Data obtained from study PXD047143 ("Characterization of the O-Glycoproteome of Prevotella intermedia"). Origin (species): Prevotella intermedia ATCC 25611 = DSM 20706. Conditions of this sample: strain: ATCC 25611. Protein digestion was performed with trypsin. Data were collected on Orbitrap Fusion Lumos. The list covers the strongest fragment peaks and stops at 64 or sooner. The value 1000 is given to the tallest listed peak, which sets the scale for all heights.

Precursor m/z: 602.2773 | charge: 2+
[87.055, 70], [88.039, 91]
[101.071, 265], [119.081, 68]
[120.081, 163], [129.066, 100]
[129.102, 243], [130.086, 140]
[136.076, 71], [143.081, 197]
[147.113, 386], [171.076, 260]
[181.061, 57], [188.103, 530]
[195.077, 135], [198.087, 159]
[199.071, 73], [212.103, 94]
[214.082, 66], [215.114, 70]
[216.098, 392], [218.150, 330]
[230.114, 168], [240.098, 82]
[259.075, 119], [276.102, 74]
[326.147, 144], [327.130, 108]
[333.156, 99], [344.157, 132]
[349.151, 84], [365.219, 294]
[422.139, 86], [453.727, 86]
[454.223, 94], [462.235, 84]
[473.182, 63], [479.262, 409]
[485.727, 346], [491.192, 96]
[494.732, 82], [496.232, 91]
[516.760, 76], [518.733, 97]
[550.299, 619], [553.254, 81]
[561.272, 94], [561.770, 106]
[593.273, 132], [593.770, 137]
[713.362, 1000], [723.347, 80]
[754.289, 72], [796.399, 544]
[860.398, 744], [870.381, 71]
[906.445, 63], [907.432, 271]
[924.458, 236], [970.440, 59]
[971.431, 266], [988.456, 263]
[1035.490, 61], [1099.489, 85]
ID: NTQM(+15.99)YANFAK (0.99)
Modifications: oxidation on M4
Theoretical neutral mass: 1202.5390 Da
Intensity explained: 73%
Measured neutral mass: 1202.540 Da
Order not fixed by the main ion series: N1-T2
Explained peaks:
* 87.055 = a1
* 101.071 = immonium Q
* 120.081 = immonium F
* 129.102 = y1-H2O
* 130.086 = y1-NH3
* 136.076 = immonium Y
* 147.113 = y1
* 188.103 = a2
* 198.087 = b2-H2O
* 199.071 = b2-NH3
* 212.103 = int TQ-H2O
* 216.098 = b2
* 218.150 = y2
* 230.114 = int TQ
* 276.102 = int QM(+15.99)
* 326.147 = b3-H2O
* 327.130 = b3-NH3
* 333.156 = int ANF
* 344.157 = b3
* 349.151 = int YAN
* 365.219 = y3
* 462.235 = y4-NH3
* 473.182 = b4-H2O
* 479.262 = y4
* 491.192 = b4
* 494.732 = y8++
* 550.299 = y5
* 593.273 = precursor-H2O++
* 593.770 = precursor-NH3++
* 713.362 = y6
* 796.399 = y7-CH4SO
* 860.398 = y7
* 924.458 = y8-CH4SO
* 971.431 = y8-NH3
* 988.456 = y8